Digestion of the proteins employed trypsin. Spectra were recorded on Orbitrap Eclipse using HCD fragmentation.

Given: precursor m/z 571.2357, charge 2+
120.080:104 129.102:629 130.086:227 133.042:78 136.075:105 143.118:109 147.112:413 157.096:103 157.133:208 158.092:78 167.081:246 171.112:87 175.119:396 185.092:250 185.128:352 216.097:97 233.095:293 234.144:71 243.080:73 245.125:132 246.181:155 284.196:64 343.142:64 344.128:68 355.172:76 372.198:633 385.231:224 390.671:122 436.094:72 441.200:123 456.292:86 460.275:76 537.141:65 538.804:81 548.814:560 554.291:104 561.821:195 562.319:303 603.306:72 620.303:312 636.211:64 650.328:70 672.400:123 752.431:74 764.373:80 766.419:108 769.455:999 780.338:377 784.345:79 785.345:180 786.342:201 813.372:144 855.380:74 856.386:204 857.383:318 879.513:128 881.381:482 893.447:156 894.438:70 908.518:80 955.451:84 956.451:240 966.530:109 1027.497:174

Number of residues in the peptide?
Residue count: 9.

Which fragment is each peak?
129.102  y1-H2O
130.086  y1-NH3
133.042  immonium C(cam)
147.112  y1
233.095  a2
243.080  b2-H2O
246.181  y2
344.128  b3-H2O
390.671  y6++
436.094  int. C(cam)C(cam)D
441.200  y7++
460.275  y4
537.141  int. TC(cam)C(cam)D
620.303  y5
780.338  y6
881.381  y7

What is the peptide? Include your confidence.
{"EMTC(cam)C(cam)DVVK": "99%"}
Another precursor seems to contribute: TNRPPLSLSR/2 at m/z 570.83, with y1 175.119, b2 216.097, b3 372.198, y6 672.400, b7 766.419, y7 769.455, b9 966.530